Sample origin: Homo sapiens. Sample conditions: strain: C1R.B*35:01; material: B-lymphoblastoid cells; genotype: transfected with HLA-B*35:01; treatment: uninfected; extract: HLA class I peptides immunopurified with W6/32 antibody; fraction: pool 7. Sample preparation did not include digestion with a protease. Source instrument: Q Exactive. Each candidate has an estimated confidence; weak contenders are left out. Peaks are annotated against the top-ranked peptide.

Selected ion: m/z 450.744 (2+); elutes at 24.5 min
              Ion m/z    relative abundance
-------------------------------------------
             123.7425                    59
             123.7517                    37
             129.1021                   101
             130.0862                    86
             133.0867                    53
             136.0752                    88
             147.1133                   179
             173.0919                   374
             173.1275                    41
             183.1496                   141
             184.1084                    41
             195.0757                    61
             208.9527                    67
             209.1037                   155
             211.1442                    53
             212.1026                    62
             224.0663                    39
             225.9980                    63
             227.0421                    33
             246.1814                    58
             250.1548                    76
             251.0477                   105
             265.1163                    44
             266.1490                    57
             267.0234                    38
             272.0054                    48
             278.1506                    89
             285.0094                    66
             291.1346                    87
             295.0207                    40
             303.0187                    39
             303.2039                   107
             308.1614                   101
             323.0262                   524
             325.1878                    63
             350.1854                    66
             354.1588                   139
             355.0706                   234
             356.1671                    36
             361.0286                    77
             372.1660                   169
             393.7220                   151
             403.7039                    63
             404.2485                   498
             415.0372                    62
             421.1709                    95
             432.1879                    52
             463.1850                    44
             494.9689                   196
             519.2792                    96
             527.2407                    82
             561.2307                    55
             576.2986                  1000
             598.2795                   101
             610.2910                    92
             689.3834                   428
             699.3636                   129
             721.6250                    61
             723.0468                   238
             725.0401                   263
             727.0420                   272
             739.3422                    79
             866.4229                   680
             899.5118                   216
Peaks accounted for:
ion	m/z
y1 +K	147.11
y2 +V	246.18
y3 +G	303.20
y4 +T	404.25
y5 +D	519.28
y6 +G	576.30
y7 +I	689.38
y8^2+ +P	393.72
b2 +NP	212.10
b3 +I	325.19
b6 +GDT	598.28
y1-H2O	129.10
y1-NH3	130.09
b2-NH3	195.08
b3-NH3	308.16
a2	184.11
Proposed peptide: NPIGDTGVK
Reliability: near certain, 99%
PTMs: none; Formula: C38H65N11O14; Explained intensity: 35%; Cleavages seen: 8 of 8; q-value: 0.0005; Protein match: NACHT, LRR and PYD domains-containing protein 7 (NLRP7, Q8WX94); Neutral mass: 899.473 Da